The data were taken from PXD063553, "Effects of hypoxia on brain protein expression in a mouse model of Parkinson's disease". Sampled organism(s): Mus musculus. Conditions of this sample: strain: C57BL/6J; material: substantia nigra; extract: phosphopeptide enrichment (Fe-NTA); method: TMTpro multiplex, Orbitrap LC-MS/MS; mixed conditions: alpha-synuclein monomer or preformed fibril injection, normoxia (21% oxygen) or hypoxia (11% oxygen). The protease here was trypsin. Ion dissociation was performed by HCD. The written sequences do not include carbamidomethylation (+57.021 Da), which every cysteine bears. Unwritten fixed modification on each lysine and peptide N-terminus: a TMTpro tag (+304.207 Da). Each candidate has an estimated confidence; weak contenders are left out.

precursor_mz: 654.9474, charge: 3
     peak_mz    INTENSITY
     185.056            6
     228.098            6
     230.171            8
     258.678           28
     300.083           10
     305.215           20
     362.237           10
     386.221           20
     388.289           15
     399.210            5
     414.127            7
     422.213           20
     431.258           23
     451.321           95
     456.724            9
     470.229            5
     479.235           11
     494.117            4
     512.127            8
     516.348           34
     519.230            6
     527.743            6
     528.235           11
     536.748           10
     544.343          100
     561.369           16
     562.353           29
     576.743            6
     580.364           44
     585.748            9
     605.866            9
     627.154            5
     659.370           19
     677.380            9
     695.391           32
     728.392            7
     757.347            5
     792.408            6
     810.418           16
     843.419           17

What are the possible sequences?
1) GS[+79.9663]LDS[+79.9663]DNDDEK, probability 0.99

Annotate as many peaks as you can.
b(3)-H3PO4 (544.343), y(1) (451.321), y(2) (580.364), y(3) (695.391), y(2)-H2O (562.353), b(2)-H3PO4 (431.258), intact tag (305.215), b(4)-H3PO4 (659.370), y(4) (810.418), b(1) (362.237), y(3)-H2O (677.380), y(4)-H2O (792.408), b(4) (757.347)